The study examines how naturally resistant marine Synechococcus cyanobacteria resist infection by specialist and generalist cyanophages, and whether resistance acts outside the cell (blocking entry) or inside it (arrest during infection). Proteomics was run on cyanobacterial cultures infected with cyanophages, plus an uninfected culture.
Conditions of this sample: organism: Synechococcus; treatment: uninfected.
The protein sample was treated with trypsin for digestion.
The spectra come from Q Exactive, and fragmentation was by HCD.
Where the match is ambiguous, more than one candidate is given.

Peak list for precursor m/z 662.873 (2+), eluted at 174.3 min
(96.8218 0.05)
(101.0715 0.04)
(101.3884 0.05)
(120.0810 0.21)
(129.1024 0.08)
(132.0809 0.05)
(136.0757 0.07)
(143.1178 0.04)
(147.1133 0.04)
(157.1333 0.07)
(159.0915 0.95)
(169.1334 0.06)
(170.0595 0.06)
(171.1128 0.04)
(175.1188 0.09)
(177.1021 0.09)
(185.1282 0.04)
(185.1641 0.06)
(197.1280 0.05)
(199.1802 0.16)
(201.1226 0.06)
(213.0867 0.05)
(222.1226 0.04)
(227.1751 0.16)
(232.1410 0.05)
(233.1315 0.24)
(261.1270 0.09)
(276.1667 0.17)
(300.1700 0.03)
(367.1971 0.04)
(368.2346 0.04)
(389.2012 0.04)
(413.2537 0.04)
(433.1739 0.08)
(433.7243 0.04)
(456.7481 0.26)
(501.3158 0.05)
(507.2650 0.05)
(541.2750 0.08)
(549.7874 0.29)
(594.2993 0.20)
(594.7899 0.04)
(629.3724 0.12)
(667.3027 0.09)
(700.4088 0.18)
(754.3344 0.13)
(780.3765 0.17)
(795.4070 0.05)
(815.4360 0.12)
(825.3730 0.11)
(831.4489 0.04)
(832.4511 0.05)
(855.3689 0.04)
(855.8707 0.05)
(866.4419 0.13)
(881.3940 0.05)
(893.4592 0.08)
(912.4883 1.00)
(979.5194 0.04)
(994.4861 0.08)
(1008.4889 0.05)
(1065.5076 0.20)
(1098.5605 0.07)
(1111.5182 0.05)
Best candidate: LLWPDAGAAALAR (firm, 99%)
Modifications: none; Elemental formula: C61H97N17O16; Explained intensity: 51%; Stretches of unproven order: G7-A8, A9-A12
Peaks accounted for:
(96.8218 0.05) = unknown
(101.0715 0.04) = unknown
(101.3884 0.05) = unknown
(120.0810 0.21) = unknown
(129.1024 0.08) = unknown
(132.0809 0.05) = unknown
(136.0757 0.07) = unknown
(143.1178 0.04) = unknown
(147.1133 0.04) = unknown
(157.1333 0.07) = internal AL-CO
(159.0915 0.95) = Imm-W
(169.1334 0.06) = unknown
(170.0595 0.06) = unknown
(171.1128 0.04) = unknown
(175.1188 0.09) = y1
(177.1021 0.09) = unknown
(185.1282 0.04) = internal AL
(185.1641 0.06) = unknown
(197.1280 0.05) = unknown
(199.1802 0.16) = a2
(201.1226 0.06) = unknown
(213.0867 0.05) = internal PD
(222.1226 0.04) = unknown
(227.1751 0.16) = b2
(232.1410 0.05) = unknown
(233.1315 0.24) = unknown
(261.1270 0.09) = unknown
(276.1667 0.17) = unknown
(300.1700 0.03) = internal LW
(367.1971 0.04) = unknown
(368.2346 0.04) = unknown
(389.2012 0.04) = unknown
(413.2537 0.04) = b3
(433.1739 0.08) = unknown
(433.7243 0.04) = unknown
(456.7481 0.26) = y10 2+
(501.3158 0.05) = y5
(507.2650 0.05) = unknown
(541.2750 0.08) = y11-NH3 2+
(549.7874 0.29) = y11 2+
(594.2993 0.20) = unknown
(594.7899 0.04) = unknown
(629.3724 0.12) = y7
(667.3027 0.09) = unknown
(700.4088 0.18) = y8
(754.3344 0.13) = unknown
(780.3765 0.17) = unknown
(795.4070 0.05) = unknown
(815.4360 0.12) = y9
(825.3730 0.11) = unknown
(831.4489 0.04) = unknown
(832.4511 0.05) = unknown
(855.3689 0.04) = unknown
(855.8707 0.05) = unknown
(866.4419 0.13) = unknown
(881.3940 0.05) = unknown
(893.4592 0.08) = unknown
(912.4883 1.00) = y10
(979.5194 0.04) = unknown
(994.4861 0.08) = unknown
(1008.4889 0.05) = unknown
(1065.5076 0.20) = unknown
(1098.5605 0.07) = y11
(1111.5182 0.05) = unknown
Likely interfering peptide: M[Oxidation]LGDLWSFQGR, charge 2, m/z 663.32; its peaks: y2 232.1410, b2 261.1270, b4 433.1739, y4 507.2650, y5 594.2993, y6 780.3765, y7 893.4592, y8 1008.4889, y9 1065.5076